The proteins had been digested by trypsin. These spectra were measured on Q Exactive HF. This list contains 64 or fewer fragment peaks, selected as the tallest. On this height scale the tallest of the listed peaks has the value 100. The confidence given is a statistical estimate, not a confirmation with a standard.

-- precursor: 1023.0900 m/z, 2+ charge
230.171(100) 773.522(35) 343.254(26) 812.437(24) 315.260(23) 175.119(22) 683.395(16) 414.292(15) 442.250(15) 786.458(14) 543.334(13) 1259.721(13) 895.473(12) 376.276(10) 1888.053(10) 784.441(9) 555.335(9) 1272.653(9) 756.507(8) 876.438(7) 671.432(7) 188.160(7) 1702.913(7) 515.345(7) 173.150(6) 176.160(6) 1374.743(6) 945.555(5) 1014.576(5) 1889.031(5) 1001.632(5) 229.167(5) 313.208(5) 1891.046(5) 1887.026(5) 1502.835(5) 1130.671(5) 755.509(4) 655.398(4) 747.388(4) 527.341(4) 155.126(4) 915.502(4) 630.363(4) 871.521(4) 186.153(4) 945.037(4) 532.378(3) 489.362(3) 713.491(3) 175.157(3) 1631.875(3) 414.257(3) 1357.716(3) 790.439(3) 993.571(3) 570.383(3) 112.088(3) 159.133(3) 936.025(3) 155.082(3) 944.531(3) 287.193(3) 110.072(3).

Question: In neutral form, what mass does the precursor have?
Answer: Applying (m/z − 1.00728) × 2 yields 2044.165 Da.

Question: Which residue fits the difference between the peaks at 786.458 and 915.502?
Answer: Subtraction gives 129.044, which matches the residue mass of glutamate (E) (129.043).

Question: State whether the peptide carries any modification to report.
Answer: Yes, report a TMT 6/10/11-plex tag on K4 and a TMT 6/10/11-plex tag on K12.

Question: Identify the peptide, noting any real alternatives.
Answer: IAEK[TMT6plex]DEEIDQLK[TMT6plex]R
Assignment confidence: high, 99%

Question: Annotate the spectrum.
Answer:
y1	175.119
y2	532.378
y4	773.522
y6	1001.632
y7	1130.671
y8	1259.721
y8++	630.363
y9	1374.743
b4	671.432
b5	786.458
b6	915.502
b9	1272.653
b12++	936.025
y4-H2O	755.509
y5-NH3	871.521
y9-NH3	1357.716
parent-NH3++	1014.576
immonium R-NH3	112.088
whole tag	230.171